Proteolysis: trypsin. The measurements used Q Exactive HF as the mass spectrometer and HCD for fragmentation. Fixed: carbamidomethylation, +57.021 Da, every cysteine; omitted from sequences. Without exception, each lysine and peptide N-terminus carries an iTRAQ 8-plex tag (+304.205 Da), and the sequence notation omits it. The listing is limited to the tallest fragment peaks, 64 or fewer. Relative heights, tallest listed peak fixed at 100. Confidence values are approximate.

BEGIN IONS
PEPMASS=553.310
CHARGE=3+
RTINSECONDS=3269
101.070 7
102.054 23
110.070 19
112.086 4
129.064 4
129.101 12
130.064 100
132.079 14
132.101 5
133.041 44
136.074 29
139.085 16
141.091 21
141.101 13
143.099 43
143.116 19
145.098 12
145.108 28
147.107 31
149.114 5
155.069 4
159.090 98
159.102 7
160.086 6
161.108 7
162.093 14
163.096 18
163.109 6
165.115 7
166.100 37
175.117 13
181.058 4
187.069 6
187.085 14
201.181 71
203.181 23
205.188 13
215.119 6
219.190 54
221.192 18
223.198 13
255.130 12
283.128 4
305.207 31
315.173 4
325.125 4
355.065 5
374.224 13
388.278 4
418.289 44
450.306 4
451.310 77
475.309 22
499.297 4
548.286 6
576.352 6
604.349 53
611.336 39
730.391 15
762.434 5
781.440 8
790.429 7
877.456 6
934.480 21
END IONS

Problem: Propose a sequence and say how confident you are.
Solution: LGEWSGLCK - 99%

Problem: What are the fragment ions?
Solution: 159.09 is immonium W | 451.31 is y1 | 604.35 is b3 | 418.29 is b1 | 133.04 is immonium C(cam) | 611.34 is y2 | 305.21 is tag ion | 102.05 is immonium E | 475.31 is b2 | 934.48 is b6 | 781.44 is y4 | 790.43 is b4 | 877.46 is b5 | 576.35 is a3 | 762.43 is a4

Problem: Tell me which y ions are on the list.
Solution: y1, y2 and y4.

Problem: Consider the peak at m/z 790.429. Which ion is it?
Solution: The identity of the m/z 790.429 peak is b4: the first 4 residues (LGEW), charge 1+.